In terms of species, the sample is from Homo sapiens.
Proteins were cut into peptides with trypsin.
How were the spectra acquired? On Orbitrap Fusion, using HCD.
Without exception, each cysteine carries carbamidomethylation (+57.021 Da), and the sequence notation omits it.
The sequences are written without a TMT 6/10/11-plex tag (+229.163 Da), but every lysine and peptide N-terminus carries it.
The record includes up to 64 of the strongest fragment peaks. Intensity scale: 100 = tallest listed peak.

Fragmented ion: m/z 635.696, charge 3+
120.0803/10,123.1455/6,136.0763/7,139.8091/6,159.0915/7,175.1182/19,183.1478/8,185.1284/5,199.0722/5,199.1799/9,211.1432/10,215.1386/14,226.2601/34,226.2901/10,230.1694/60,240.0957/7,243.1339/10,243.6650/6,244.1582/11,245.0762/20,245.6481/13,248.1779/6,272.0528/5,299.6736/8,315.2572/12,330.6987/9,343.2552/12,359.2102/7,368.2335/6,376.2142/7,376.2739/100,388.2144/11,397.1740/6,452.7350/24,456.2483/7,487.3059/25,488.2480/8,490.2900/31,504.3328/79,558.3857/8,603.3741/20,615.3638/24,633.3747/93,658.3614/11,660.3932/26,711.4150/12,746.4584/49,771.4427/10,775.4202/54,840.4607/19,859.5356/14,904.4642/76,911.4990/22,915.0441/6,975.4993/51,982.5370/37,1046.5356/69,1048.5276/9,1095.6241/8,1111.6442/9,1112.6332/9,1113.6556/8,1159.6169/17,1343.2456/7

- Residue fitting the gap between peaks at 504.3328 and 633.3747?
  The distance between the peaks is 129.0419, which fits the residue mass of glutamate (E), 129.0426.

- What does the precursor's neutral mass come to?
  Subtract 1.00728 from the m/z and multiply the result by 3: 1904.066 Da.

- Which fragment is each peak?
  y1+ +K: 376.2739
y2+ +Q: 504.3328
y3+ +E: 633.3747
y4+ +L: 746.4584
y5+ +L: 859.5356
b1+ +I: 343.2552
b2+ +M(+15.99): 490.2900
b3+ +L: 603.3741
b4+ +G: 660.3932
b5+ +D: 775.4202
b6+ +E: 904.4642
b7+ +A: 975.4993
b8+ +A: 1046.5356
b9+ +L: 1159.6169
y2-NH3+: 487.3059
y2-NH3++: 244.1582
y3-H2O+: 615.3638
b6-CH4SO+: 840.4607
b7-CH4SO+: 911.4990
b8-CH4SO+: 982.5370
b9-CH4SO+: 1095.6241
a1+: 315.2572
int(AL): 185.1284
int(LE-CO): 215.1386
int(LE): 243.1339
int(DE): 245.0762
intact tag: 230.1694

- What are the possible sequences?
  IM(+15.99)LGDEAALLEQK - 0.99

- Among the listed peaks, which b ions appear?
  b1, b2, b3, b4, b5, b6, b7, b8 and b9.